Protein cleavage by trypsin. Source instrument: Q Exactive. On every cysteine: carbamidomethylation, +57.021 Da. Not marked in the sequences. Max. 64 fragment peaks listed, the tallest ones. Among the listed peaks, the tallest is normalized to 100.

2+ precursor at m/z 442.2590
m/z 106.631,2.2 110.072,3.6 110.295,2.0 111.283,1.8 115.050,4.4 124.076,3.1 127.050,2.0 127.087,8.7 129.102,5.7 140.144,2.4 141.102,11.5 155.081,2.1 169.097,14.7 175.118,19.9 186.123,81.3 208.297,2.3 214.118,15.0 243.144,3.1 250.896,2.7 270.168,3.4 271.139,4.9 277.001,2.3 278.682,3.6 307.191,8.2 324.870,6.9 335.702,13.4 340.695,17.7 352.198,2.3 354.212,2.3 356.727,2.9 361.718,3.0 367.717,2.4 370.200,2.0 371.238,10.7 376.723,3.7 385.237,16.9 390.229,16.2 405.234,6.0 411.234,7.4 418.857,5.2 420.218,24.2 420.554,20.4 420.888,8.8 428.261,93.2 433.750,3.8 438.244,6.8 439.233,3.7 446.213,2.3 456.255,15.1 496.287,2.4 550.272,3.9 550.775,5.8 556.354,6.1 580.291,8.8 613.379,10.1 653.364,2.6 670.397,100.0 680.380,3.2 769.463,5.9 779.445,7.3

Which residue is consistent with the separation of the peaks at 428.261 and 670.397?
That is a gap of 242.136, so it matches lysine (K) with a diglycine remnant of ubiquitin (residue mass 242.138).

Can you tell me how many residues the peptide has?
A total of 7 residues.

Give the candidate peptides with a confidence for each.
NVK[GG]GPVR, probability 99%

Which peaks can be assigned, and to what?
{"175.118": "y1", "371.238": "y3", "428.261": "y4", "670.397": "y5", "335.702": "y5++", "769.463": "y6", "385.237": "y6++", "214.118": "b2", "456.255": "b3", "354.212": "y3-NH3", "411.234": "y4-NH3", "376.723": "y6-NH3++", "438.244": "b3-H2O", "439.233": "b3-NH3", "186.123": "a2", "127.087": "internal-GP-CO", "155.081": "internal-GP", "496.287": "internal-VK[GG]GP"}

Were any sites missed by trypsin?
No.

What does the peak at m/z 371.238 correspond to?
m/z 371.238 is assigned as y3, that is, the last 3 residues (PVR), charge 1+.